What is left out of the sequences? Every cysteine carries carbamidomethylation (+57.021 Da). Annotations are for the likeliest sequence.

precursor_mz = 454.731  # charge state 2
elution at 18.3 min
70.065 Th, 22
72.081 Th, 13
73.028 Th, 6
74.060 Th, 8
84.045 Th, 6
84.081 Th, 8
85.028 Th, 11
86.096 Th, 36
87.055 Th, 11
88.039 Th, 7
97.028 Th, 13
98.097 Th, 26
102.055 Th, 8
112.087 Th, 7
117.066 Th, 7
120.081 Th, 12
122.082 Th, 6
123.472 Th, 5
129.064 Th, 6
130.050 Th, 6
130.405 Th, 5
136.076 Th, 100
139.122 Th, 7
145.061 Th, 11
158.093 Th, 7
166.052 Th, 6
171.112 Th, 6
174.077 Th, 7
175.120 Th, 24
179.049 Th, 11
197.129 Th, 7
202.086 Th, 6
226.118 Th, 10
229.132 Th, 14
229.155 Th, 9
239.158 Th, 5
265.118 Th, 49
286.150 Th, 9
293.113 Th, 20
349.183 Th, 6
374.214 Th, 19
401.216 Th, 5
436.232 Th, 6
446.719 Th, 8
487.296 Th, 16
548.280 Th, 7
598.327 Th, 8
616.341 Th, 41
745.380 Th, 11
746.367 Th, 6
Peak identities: P immonium 70.07; T immonium 74.06; E-H2O immonium 84.05; K-NH3 immonium 84.08; D immonium 88.04; E immonium 102.06; R-NH3 immonium 112.09; Y immonium 136.08; y1-NH3+ 158.09; y1+ 175.12; b2+ 265.12; y3+ 401.22; y6+ 745.38
Putative peptide: YTDKEPR
Match confidence: outside chance

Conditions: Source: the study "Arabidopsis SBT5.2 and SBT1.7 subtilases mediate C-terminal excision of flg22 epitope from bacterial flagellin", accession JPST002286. Apoplastic fluid or o-chlorophenol-extracted culture medium proteins (or gel pieces) reduced with TCEP, alkylated, Lys-C/trypsin digested, C18 desalted; flagellin digests extracted without trypsin. Nano-LC C18, Q Exactive DDA, HCD top10. The protease used was trypsin. Fragmentation: HCD; instrument: Q Exactive.